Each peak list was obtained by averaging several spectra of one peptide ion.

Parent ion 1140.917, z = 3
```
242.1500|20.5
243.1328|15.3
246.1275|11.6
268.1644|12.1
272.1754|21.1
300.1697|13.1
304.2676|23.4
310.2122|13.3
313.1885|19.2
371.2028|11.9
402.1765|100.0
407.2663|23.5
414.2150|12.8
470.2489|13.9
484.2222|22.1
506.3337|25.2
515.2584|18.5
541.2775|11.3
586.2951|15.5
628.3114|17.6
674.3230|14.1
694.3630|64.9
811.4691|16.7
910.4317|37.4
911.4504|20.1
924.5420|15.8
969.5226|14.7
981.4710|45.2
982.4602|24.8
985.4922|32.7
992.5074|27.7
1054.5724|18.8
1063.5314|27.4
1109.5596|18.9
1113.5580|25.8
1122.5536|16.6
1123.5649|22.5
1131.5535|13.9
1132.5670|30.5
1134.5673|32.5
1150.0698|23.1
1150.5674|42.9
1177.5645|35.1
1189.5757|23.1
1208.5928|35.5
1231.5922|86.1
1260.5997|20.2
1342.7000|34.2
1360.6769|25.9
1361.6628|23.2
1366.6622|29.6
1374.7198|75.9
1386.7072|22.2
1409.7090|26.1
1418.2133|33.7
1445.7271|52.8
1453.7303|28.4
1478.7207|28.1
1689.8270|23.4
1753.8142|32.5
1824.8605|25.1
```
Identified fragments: 484.2222 [y4] | 694.3630 [y6] | 910.4317 [y8] | 981.4710 [y9] | 1208.5928 [y11] | 1753.8142 [y16] | 1824.8605 [y17] | 1374.7198 [y26^2] | 1418.2133 [y27^2] | 1453.7303 [y28^2] | 402.1765 [b3] | 515.2584 [b4] | 586.2951 [b5] | 1689.8270 [y16-CH4SO] | 1342.7000 [y26-CH4SO^2] | 1409.7090 [y27-NH3^2] | 242.1500 [int LAG] | 268.1644 [int PIG] | 310.2122 [int PLV] | 313.1885 [int ALAG] | 371.2028 [int WLA] | 407.2663 [int PPLV] | 414.2150 [int NWL] | 506.3337 [int PPLVV] | 911.4504 [y8 M+1] | 982.4602 [y9 M+1]
Best match: TNWLASPPLVVAYALAGNM[Oxidation]NINLASEPIGHDR
Reliability: 90%
Calculated mass: 3419.7296 Da
Species: Escherichia coli
Order taken from the database: T1-W3, P7-L15, G17-I21, N22-L23, S25-E26, P27-I28, G29-R32

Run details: Sample from Escherichia coli. Acquired with HCD fragmentation.